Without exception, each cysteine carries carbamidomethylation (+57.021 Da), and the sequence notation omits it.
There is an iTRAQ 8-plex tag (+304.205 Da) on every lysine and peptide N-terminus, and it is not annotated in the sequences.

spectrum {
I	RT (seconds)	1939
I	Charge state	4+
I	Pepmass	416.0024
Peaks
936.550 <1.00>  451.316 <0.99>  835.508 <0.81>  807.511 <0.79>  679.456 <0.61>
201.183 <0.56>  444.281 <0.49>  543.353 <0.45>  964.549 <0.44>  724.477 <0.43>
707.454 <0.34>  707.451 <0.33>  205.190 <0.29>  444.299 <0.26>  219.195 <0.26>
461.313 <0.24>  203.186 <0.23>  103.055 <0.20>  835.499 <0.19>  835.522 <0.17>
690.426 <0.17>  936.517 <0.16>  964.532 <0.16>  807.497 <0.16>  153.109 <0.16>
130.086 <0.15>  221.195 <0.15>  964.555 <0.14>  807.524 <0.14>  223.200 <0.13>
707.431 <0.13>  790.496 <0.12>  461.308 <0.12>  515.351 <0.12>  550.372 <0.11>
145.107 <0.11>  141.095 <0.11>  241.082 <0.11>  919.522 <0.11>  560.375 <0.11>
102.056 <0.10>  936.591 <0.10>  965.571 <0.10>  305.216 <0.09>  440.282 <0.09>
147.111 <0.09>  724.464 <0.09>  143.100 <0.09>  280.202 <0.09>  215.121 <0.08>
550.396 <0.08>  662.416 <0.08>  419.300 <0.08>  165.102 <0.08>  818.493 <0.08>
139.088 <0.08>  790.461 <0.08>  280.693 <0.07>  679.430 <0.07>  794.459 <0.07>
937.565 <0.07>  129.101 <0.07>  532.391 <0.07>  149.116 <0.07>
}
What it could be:
- RVFQEFVK: 99%
Modifications: only the fixed ones
Mass error: -7.0 ppm
Intensity explained: 45%
From protein: Annexin (ANXA6, A0ABI7Y8N5)
Location: 622-629
Measured neutral mass: 1659.980 Da
Residues whose order the peaks leave open: F6-V7
Fragment assignments: 102.056 (imm. E); 280.693 (b2 2+); 451.316 (y1); 461.313 (b1); 532.391 (a2); 543.353 (b2-NH3); 560.375 (b2); 679.456 (a3); 690.426 (b3-NH3); 707.451 (b3); 807.511 (a4); 835.508 (b4); 936.550 (y5-H2O); 964.549 (b5)

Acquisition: Organism: Felis catus. Conditions of this sample: time: 7 days post-infection. Proteins were subjected to digestion with trypsin. The measurements were made on TripleTOF 5600.